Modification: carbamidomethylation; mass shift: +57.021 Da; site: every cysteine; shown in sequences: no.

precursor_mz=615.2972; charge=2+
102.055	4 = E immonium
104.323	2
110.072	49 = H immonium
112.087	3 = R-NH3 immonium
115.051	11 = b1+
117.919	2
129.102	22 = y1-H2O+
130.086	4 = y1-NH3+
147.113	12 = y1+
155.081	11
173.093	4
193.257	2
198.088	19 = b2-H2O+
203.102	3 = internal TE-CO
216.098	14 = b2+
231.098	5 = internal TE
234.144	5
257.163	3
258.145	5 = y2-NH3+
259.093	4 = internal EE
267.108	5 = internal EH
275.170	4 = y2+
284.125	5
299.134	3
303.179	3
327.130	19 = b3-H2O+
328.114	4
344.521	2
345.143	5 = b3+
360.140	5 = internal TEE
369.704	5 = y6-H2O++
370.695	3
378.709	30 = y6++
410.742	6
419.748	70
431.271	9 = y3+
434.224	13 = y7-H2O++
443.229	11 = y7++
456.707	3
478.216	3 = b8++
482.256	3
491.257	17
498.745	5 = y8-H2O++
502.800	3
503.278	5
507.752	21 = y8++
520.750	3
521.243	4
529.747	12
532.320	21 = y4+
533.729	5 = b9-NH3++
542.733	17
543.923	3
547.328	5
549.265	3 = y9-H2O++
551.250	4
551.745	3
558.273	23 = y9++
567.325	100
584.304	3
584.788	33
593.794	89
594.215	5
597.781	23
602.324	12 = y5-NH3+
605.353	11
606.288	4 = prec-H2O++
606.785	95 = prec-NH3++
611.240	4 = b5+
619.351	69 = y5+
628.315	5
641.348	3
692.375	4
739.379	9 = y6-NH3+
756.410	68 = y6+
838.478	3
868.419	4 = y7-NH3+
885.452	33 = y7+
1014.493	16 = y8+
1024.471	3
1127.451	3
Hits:
1) [Carbamyl]-ATEEHSTRQK: confident, 99%
Modifications: carbamylation on the N-terminus; Precursor mass error: +0.2 ppm; Matched intensity: 57%; Source protein: Bcl-2-associated transcription factor 1 (BCLAF1, Q9NYF8); Protein's organism: Homo sapiens; Precursor neutral mass: 1228.580 Da; Order not fixed by the main ion series: none

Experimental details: Organism: Homo sapiens. Peptides were produced with trypsin as the protease. Fragmentation mode: HCD.